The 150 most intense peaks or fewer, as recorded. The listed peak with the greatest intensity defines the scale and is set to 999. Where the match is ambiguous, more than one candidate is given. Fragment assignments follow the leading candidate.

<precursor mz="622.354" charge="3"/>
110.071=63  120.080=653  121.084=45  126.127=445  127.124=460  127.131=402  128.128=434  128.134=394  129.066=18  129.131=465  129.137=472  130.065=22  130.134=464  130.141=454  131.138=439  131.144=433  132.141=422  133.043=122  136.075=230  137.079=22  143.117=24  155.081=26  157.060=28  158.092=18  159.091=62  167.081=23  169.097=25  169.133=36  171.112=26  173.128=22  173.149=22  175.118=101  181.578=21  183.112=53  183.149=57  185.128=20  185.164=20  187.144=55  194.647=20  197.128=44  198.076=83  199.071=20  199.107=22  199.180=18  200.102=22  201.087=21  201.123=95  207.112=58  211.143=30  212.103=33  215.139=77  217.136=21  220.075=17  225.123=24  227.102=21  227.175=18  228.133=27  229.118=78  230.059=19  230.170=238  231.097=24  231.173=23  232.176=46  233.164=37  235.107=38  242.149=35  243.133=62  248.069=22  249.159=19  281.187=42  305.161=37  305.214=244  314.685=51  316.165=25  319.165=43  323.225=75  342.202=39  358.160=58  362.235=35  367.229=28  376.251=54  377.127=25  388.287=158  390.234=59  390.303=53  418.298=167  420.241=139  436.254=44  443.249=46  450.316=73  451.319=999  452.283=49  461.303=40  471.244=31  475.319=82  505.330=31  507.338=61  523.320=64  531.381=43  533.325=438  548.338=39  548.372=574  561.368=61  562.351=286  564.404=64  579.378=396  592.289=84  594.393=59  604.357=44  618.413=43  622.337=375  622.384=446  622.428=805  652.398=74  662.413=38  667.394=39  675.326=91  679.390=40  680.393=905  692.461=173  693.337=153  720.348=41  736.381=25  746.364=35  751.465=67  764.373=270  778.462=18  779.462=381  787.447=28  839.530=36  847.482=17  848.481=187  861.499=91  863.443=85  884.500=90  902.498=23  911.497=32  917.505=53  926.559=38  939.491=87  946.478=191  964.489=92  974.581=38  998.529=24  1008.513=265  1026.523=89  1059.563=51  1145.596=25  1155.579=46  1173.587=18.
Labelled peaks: y1 at 451.319, y2 at 579.378, y3 at 692.461, y4 at 839.530, y5 at 926.559, b1 at 418.298, b2 at 533.325, b3 at 680.393, b4 at 779.462, b5 at 939.491, b6 at 1026.523, b7 at 1173.587, y2-H2O at 561.368, y2-NH3 at 562.351, b6-H2O at 1008.513, b7-H2O at 1155.579, a1 at 390.303, a2 at 505.330, a3 at 652.398, a4 at 751.465, a5 at 911.497, a6 at 998.529, a7 at 1145.596, int SF-CO at 207.112, int C(+57.02)S-CO at 220.075, int C(+57.02)S-H2O at 230.059, int SF at 235.107, int LQ at 242.149, int C(+57.02)S at 248.069, imm F at 120.080, imm C(cam) at 133.043, cleaved tag at 305.214, reporter at 126.127, reporter at 127.124, reporter at 127.131, reporter at 128.128, reporter at 128.134, reporter at 129.131, reporter at 129.137, reporter at 130.134, reporter at 130.141, reporter at 131.138, reporter at 131.144, reporter at 132.141, imm F 13C at 121.084
Ranking:
#1 (+304.21)-LDFVC(+57.02)SFLQK(+304.21) 99%
Modified residues: a TMTpro tag on the N-terminus, carbamidomethylation on C5 and a TMTpro tag on K10
Formula: C74[13C]14H139N15[15N]4O22S
Intensity explained: 59%
Bond coverage: 9 of 9
Protein: Nuclear mitotic apparatus protein 1 (Numa1, E9Q7G0)
Species: Mus musculus
Precursor neutral mass: 1864.040 Da
Residues the ladder does not order: none

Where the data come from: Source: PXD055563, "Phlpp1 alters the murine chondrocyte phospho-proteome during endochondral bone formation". The sample was prepared from Mus musculus. Experimental condition: material: chondrocytes; extract: total protein (unenriched); fraction: 02. enzyme=trypsin. Tandem mass spectra were obtained on Orbitrap Fusion Lumos.